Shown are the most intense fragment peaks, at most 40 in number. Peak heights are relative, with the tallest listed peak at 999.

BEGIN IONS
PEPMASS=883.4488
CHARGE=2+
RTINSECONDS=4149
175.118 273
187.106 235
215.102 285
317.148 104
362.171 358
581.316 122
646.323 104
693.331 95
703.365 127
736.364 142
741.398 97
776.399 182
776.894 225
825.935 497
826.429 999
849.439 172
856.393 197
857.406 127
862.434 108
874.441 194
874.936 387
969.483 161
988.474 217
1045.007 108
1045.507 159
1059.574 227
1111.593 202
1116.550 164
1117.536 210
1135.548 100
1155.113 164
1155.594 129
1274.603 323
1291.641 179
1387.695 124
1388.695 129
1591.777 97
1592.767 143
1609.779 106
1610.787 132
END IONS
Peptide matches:
- DVFLGTFLYEYSRR (0.90)
Mods: none | Theoretical neutral mass: 1764.8835 Da | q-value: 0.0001 | Protein: Albumin (Alb, P07724) | Protein positions: 348-361 | Organism: Mus musculus | Stretches of unproven order: G5-E10, Y11-R13
Peak annotations: {"y1": 175.118, "y4": 581.316, "y10": 1291.641, "y10(2+)": 646.323, "y12(2+)": 776.399, "y13(2+)": 825.935, "b2": 215.102, "b3": 362.171, "b13": 1591.777, "y5-17": 693.331, "y6-17": 856.393, "y7-17": 969.483, "y8-17": 1116.550, "y10-17": 1274.603, "y11-17": 1387.695, "a2": 187.106, "precursor-18(2+)": 874.441, "precursor-17(2+)": 874.936, "y12(2+) M+1": 776.894, "y11-17 M+1": 1388.695, "b13 M+1": 1592.767}

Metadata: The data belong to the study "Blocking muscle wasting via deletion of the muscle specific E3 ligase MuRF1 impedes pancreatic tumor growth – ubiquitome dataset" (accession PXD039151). The biological material was derived from Mus musculus. Sample details: material: tibialis anterior muscle (pooled); extract: diGly (K-ε-GG) ubiquitin remnant peptide enrichment. The proteins had been digested by trypsin. Instrument = Orbitrap Fusion Lumos; fragmentation = HCD.